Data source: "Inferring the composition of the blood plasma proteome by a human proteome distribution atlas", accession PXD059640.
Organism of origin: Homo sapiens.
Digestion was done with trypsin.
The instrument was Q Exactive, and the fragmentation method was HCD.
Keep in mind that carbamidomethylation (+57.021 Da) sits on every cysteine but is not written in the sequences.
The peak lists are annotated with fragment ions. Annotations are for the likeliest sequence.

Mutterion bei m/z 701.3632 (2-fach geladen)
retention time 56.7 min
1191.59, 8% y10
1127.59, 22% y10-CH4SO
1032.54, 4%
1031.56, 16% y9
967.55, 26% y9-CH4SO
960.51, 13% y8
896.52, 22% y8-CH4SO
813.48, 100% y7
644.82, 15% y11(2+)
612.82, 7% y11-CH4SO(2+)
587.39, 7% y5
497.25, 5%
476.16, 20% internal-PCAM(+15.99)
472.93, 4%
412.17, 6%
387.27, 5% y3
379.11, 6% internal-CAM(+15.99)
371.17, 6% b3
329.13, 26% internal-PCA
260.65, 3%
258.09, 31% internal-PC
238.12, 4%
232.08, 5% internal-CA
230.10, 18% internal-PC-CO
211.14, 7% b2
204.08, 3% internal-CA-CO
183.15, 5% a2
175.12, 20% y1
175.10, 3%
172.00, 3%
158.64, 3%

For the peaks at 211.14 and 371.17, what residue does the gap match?
Subtraction gives 160.03, which matches the residue mass of cysteine (C) with carbamidomethylation (160.03).

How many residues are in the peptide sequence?
It has 12 residues.

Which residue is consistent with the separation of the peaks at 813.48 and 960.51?
Gap of 147.03 observed, consistent with residue mass 147.04 for methionine (M) with oxidation.

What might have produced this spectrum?
IPCAM(+15.99)PETVVIR [99%]

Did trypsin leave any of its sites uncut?
None present.

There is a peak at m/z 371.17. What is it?
The ion at m/z 371.17 is b3, corresponding to the first 3 residues (IPC), charge 1+.